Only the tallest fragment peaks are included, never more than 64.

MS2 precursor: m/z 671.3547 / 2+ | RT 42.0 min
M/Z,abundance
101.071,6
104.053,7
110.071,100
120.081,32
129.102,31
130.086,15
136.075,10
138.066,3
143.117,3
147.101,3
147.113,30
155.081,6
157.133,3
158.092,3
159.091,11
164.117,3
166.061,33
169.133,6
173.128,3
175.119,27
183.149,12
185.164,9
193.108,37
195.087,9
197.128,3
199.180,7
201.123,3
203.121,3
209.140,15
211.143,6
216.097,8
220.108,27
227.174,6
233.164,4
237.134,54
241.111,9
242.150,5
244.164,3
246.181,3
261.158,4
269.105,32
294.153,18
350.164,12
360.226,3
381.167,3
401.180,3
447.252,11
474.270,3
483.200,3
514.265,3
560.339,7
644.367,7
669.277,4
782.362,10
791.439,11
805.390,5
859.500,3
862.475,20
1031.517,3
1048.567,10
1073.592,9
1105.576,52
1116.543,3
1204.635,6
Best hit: VHGWAFGIGLER
Confidence: firm, 99%
PTMs: none
Formula: C63H92N18O15
Calculated mass: 1340.6990 Da
Mass error: -3.1 ppm
Explained intensity: 46%
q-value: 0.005
Protein: FDX-ACB domain-containing protein (PCOR1329_LOCUS48550, A0ABN9ULJ9)
Observed mass: 1340.695 Da
Fragment assignments: imm H 110.07 | imm F 120.08 | y1-NH3 158.09 | imm W 159.09 | y1 175.12 | int HG 195.09 | a2 209.14 | b2 237.13 | b3 294.15 | int HGW 381.17 | y4 474.27 | y6 644.37 | y7 791.44 | y8 862.48 | y10 1105.58

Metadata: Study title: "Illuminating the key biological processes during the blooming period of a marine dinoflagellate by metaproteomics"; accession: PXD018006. Sample organism: Prorocentrum donghaiense. The sample: material: cells (field phytoplankton); setting: coastal sea, dinoflagellate bloom area; extract: tryptic peptides, high-pH reversed-phase fraction. Cleavage enzyme: trypsin. Data were collected with HCD fragmentation on Q Exactive HF.